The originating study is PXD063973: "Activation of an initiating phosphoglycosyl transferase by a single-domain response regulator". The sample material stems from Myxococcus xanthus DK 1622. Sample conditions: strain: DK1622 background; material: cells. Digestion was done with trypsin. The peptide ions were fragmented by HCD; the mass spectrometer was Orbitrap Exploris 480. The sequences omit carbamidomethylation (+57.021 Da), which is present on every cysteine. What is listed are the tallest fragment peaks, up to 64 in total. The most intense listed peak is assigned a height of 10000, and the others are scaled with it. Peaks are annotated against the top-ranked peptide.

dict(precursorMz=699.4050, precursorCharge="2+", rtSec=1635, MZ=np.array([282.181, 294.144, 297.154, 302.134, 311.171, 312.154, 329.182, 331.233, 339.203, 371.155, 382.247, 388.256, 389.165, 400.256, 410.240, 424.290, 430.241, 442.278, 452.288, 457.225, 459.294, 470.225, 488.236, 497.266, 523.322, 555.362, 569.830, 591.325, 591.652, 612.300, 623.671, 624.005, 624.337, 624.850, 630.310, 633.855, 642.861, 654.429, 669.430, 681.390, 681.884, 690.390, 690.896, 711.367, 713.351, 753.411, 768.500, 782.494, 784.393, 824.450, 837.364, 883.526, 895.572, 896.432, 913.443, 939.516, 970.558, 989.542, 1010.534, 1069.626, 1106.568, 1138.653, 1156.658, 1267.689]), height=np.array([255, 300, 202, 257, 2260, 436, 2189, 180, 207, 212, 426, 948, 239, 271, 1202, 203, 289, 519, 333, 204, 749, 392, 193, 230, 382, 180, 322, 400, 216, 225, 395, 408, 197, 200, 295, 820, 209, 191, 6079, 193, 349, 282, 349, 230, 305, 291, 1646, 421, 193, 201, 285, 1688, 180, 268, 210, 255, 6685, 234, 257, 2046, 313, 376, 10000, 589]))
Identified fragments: 331.23 -> y3; 388.26 -> y4; 459.29 -> y5; 669.43 -> y7; 768.50 -> y8; 883.53 -> y9; 970.56 -> y10; 1069.63 -> y11; 1156.66 -> y12; 642.86 -> y13++; 329.18 -> b3; 630.31 -> b6; 939.52 -> b9; 1138.65 -> y12-H2O; 569.83 -> y12-H2O++; 1267.69 -> y13-NH3; 633.86 -> y13-H2O++; 311.17 -> b3-H2O; 312.15 -> b3-NH3; 410.24 -> b4-H2O; 612.30 -> b6-H2O; 711.37 -> b7-H2O; 690.90 -> prec-NH3++; 282.18 -> internal-PLA; 302.13 -> internal-VSD; 339.20 -> internal-PLAG; 389.17 -> internal-SVSD; 452.29 -> internal-PLAGL; 523.32 -> internal-PLAGLA
ID: LQSVSDVPLAGLAK (99%)
Mods: none; Elemental formula: C62H108N16O20; Calculated mass: 1396.7926 Da; Mass error: +2.0 ppm; Intensity explained: 81%; Order not fixed by the main ion series: P8-L9, L12-K14